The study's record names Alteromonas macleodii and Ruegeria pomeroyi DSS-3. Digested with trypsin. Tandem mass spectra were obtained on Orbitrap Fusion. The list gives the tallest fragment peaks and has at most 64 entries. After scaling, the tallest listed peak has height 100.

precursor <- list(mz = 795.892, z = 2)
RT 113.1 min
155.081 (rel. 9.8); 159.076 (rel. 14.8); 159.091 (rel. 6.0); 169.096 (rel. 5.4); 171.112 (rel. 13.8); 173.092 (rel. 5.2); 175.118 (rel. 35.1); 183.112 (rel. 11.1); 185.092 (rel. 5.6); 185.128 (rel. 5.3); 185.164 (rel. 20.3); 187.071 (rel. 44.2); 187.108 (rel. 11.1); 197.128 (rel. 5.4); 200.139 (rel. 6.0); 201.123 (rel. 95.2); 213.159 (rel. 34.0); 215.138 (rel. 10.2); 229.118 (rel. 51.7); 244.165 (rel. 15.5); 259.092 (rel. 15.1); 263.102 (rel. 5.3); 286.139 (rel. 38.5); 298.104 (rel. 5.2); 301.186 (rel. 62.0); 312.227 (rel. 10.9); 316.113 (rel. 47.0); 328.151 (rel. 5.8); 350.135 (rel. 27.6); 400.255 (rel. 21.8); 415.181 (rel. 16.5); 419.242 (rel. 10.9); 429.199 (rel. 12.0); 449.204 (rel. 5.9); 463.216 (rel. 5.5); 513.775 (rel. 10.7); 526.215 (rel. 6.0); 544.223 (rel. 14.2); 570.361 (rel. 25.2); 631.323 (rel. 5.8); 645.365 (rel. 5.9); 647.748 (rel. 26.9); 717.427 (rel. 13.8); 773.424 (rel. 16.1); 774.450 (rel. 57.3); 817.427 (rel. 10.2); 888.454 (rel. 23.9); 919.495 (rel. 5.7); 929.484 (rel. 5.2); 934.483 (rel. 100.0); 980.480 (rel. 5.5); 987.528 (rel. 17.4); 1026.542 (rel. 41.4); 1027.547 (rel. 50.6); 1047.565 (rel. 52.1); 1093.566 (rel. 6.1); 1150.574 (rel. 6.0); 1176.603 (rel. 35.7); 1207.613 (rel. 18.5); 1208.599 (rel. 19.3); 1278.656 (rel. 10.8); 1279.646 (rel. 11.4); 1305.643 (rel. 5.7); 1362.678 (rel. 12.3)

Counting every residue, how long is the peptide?
Residue count: 15.

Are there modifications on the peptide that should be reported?
Yes, the following: carbamidomethylation on C7.

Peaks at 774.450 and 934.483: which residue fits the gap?
Gap 160.033: cysteine (C) with carbamidomethylation, residue mass 160.031.

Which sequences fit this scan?
1. DLGEEIC(cam)GFGLVGPK	0.99

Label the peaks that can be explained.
{"int GP": 155.081, "int GE-CO": 159.076, "int LG": 171.112, "int LV-CO": 185.164, "int GE": 187.071, "a2+": 201.123, "int LV": 213.159, "b2+": 229.118, "y2+": 244.165, "int EE": 259.092, "b3+": 286.139, "int GEE-H2O": 298.104, "y3+": 301.186, "int GEE": 316.113, "y4+": 400.255, "b4+": 415.181, "int LGEE": 429.199, "b5-H2O+": 526.215, "b5+": 544.223, "y6+": 570.361, "y7+": 717.427, "y8+": 774.450, "y9+": 934.483, "y10+": 1047.565, "y11+": 1176.603, "y12+": 1305.643, "y13+": 1362.678}

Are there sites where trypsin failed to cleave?
It has none.

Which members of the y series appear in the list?
y2, y3, y4, y6, y7, y8, y9, y10, y11, y12 and y13.

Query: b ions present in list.
b2, b3, b4 and b5.

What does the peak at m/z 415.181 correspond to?
Ion b4+ is the peak at m/z 415.181: the first 4 residues (DLGE), charge 1+.